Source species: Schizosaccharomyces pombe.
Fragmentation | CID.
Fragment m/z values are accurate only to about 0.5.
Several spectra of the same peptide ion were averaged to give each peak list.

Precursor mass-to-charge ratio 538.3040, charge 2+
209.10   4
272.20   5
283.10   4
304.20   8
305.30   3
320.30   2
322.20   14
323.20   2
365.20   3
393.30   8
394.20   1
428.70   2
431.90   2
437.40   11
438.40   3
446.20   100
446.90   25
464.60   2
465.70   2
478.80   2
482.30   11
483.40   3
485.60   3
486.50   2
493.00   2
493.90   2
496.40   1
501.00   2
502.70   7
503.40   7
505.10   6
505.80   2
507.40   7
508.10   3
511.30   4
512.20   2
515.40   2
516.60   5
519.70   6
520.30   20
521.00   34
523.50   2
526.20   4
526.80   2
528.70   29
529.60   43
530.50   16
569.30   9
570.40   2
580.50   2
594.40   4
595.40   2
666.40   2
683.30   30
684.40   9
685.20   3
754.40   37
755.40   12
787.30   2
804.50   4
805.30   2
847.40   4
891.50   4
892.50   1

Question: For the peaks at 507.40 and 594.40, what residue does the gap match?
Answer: Gap 87.00: serine (S), residue mass 87.03.

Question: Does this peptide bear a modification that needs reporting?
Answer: No, none.

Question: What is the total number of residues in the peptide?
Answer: 10 residues.

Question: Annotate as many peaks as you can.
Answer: y2 272.20, b3-H2O 304.20, b3 322.20, a4 365.20, b4 393.30, b4 isotope 394.20, y8-H2O++ 437.40, y8++ 446.20, y4 482.30, y4 isotope 483.40, b5 507.40, precursor-H2O++ 529.60, y5 569.30, y5 isotope 570.40, b6 594.40, b6 isotope 595.40, y6 683.30, y6 isotope 684.40, y7 754.40, y7 isotope 755.40, b8 804.50, y8 891.50, y8 isotope 892.50

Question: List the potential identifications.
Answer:
  ALHANSPLPR - 0.99